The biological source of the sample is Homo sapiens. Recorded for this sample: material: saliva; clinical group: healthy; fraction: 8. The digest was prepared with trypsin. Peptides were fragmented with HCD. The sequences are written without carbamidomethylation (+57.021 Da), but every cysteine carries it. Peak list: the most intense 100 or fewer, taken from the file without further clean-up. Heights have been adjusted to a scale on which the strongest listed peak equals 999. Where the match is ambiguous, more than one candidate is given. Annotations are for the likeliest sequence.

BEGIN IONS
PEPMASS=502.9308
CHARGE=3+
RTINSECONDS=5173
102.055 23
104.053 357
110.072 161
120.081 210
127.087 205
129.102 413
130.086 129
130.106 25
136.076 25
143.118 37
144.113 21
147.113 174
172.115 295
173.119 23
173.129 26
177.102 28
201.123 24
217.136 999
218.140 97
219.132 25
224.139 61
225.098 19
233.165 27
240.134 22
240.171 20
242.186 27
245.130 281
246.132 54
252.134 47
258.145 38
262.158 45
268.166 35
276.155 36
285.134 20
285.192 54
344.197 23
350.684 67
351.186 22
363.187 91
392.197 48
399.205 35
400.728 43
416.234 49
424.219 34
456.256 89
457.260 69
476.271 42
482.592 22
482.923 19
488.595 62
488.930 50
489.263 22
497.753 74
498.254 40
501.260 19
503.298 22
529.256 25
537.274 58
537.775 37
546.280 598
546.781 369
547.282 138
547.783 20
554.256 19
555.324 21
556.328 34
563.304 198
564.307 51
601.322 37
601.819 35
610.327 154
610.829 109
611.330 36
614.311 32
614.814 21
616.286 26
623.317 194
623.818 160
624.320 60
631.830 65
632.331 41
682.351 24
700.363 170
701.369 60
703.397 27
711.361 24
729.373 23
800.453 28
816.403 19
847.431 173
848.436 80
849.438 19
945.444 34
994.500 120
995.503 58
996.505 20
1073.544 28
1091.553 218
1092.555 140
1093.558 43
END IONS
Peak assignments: y9(2+) (546.280); y1-H2O (129.102); y9(2+)+i (546.781); imm. M (104.053); PF internal (245.130); y9 (1091.553); imm. F (120.081); y5 (563.304); y1 (147.113); y7 (847.431); y6 (700.363); imm. H (110.072); y10(2+) (610.327); y9+i (1092.555); y9(2+)+2i (547.282); y1-NH3 (130.086); y8 (994.500); y10(2+)+i (610.829); y3 (363.187); y7+i (848.436); y8(2+) (497.753); y6(2+) (350.684); y6+i (701.369); y9-H2O(2+) (537.274); y8+i (995.503); PF internal+i (246.132); y5+i (564.307); b3 (416.234); PFF internal (392.197); y9+2i (1093.558); y4 (476.271); y8(2+)+i (498.254); y2-H2O (258.145); y9-H2O(2+)+i (537.775); y10-H2O(2+) (601.322); y2 (276.155); y10(2+)+2i (611.330); b3-NH3 (399.205); y10-H2O(2+)+i (601.819); y7(2+) (424.219); y9-H2O (1073.544); IK internal (242.186); SL-CO internal (173.129); PFFHS internal (616.286); PFFH internal (529.256); y1-H2O+i (130.106); y6-H2O (682.351); SL internal (201.123); imm. E (102.055); PFFHSL internal (729.373); y6(2+)+i (351.186); FH internal (285.134); y9(2+)+3i (547.783); y8+2i (996.505); HS internal (225.098); y7+2i (849.438)
Ranking:
* [Carbamyl]-MIKPFFHSLSEK: 99%
Molecular formula: C70H107N17O18S | Monoisotopic mass: 1505.7701 Da | Precursor mass error: +0.3 ppm | Matched intensity: 63% | Organism: Homo sapiens | Order not shown by the fragments: M1-I2